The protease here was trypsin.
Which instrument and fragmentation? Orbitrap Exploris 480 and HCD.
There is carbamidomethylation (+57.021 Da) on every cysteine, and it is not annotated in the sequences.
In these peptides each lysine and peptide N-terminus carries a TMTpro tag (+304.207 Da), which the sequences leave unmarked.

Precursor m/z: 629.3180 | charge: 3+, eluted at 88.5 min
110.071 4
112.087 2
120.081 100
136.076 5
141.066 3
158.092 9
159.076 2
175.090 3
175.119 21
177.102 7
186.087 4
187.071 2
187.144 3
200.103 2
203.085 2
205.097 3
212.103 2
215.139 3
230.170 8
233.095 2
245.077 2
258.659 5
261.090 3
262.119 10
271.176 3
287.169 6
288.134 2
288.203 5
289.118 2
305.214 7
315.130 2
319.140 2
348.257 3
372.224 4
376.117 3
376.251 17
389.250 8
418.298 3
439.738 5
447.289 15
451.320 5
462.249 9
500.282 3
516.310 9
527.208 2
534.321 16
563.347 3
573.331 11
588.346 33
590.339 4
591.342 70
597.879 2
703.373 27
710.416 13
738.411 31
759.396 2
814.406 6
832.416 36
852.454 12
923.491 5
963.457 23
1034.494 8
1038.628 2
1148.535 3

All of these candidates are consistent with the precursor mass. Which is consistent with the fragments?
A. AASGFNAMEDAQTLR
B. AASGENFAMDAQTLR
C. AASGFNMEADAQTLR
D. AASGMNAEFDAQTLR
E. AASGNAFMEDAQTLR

Answer A: AASGFNAMEDAQTLR. Compare the matched b and y ions: 16 for A, 9 for B, 13 for C, 9 for D and 12 for E.

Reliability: 99%
Peak annotations:
* 120.081 = F immonium
* 591.342 = b4
* 832.416 = y7
* 588.346 = y5
* 738.411 = b5
* 703.373 = y6
* 963.457 = y8
* 175.119 = y1
* 376.251 = b1
* 534.321 = b3
* 447.289 = b2
* 710.416 = a5
* 852.454 = b6
* 573.331 = b4-H2O
* 262.119 = int. FN
* 158.092 = y1-NH3
* 516.310 = b3-H2O
* 1034.494 = y9
* 389.250 = y3
* 177.102 = int. GF-CO
* 305.214 = whole tag
* 814.406 = y7-H2O
* 288.203 = y2
* 923.491 = b7
* 186.087 = int. NA
* 372.224 = y3-NH3
* 205.097 = int. GF
* 348.257 = a1
* 175.090 = int. AM-CO
* 271.176 = y2-NH3
* 500.282 = y4-NH3
* 1148.535 = y10
* 187.144 = int. TL-CO
* 215.139 = int. TL
* 141.066 = int. AS-H2O
* 563.347 = a4
* 261.090 = int. ME
* 376.117 = int. MED
* 200.103 = int. AQ
* 233.095 = int. ME-CO
* 315.130 = int. DAQ
* 245.077 = int. ED
* 319.140 = int. GFN
* 112.087 = R-NH3 immonium
* 203.085 = int. AM
* 159.076 = int. AS
* 187.071 = int. DA